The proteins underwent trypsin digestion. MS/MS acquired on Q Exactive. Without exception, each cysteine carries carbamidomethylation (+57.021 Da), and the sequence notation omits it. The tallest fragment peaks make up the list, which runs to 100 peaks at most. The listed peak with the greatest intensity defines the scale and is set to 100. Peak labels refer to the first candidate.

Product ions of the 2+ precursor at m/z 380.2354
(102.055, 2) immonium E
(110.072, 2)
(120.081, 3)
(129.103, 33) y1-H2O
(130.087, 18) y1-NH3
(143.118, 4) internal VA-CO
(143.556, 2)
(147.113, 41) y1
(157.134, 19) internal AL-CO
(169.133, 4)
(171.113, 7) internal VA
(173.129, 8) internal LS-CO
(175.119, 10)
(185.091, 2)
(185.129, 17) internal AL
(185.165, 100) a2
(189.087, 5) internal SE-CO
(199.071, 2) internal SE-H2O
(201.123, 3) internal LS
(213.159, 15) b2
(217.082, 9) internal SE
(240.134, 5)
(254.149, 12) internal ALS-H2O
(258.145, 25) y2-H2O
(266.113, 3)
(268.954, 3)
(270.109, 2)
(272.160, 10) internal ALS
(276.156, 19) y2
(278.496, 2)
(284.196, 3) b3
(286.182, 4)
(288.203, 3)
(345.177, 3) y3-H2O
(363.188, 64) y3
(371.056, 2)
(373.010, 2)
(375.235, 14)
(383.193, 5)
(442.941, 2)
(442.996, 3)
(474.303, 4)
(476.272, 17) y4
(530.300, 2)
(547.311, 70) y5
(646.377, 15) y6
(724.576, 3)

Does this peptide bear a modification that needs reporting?
No modifications to list.

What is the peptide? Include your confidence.
* LVALSEK (confidence 0.99)

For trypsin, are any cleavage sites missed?
Missed sites: 0.

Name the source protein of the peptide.
Motility protein A (HMPREF9195_01565, A0AA87NL93, Treponema medium), residues 80 to 86.